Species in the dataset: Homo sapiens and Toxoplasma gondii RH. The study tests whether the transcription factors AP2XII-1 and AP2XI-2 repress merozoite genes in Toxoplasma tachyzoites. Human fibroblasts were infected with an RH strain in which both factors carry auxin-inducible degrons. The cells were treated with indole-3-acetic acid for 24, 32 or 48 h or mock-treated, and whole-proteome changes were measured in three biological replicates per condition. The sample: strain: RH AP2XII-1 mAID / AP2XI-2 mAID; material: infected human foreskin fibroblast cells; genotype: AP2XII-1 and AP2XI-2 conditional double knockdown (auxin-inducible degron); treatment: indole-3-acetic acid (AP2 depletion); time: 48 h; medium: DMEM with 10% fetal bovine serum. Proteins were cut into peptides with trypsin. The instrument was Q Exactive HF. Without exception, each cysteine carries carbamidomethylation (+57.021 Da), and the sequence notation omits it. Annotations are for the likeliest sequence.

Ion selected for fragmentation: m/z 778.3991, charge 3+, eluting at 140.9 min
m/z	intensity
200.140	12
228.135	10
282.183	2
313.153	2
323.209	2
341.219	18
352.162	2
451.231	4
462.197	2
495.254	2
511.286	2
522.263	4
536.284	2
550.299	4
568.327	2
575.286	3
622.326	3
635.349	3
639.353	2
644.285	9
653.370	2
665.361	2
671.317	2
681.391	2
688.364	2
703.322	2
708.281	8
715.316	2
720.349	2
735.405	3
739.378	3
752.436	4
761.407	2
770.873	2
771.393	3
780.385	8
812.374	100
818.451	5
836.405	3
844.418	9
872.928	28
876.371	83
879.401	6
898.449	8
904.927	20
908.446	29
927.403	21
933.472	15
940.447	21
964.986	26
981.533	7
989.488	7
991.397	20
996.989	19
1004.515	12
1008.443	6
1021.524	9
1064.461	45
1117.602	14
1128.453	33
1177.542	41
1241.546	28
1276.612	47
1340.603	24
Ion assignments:
| m/z | ion |
|---|---|
| 708.281 | y5 |
| 876.371 | y7 +PA |
| 991.397 | y8 +D |
| 1128.453 | y9 +H |
| 1241.546 | y10 +L |
| 1340.603 | y11 +V |
| 720.349 | y12²⁺ +V |
| 770.873 | y13²⁺ +T |
| 904.927 | y16²⁺ +GPN |
| 940.447 | y17²⁺ +A |
| 996.989 | y18²⁺ +L |
| 228.135 | b2 +NL |
| 341.219 | b3 +I |
| 644.285 | y5-CH4SO |
| 812.374 | y7-CH4SO |
| 927.403 | y8-CH4SO |
| 1064.461 | y9-CH4SO |
| 1177.542 | y10-CH4SO |
| 1276.612 | y11-CH4SO |
| 872.928 | y16-CH4SO²⁺ |
| 908.446 | y17-CH4SO²⁺ |
| 964.986 | y18-CH4SO²⁺ |
| 323.209 | b3-H2O |
| 200.140 | a2 |
| 313.153 | int. PNT |
| 511.286 | int. PNTVV |
ID: NLILAGPNTVVLHDPAPCEM[+15.9949]R (prob. 99%)
Chemical formula: C100H165N29O31S2
Calculated mass: 2332.1668 Da
Error: +3.7 ppm
Cleavages seen: 12 of 20
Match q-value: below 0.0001
Precursor neutral mass: 2332.175 Da
Residues the ladder does not order: N1-L2, G6-N8, P15-A16, P17-R21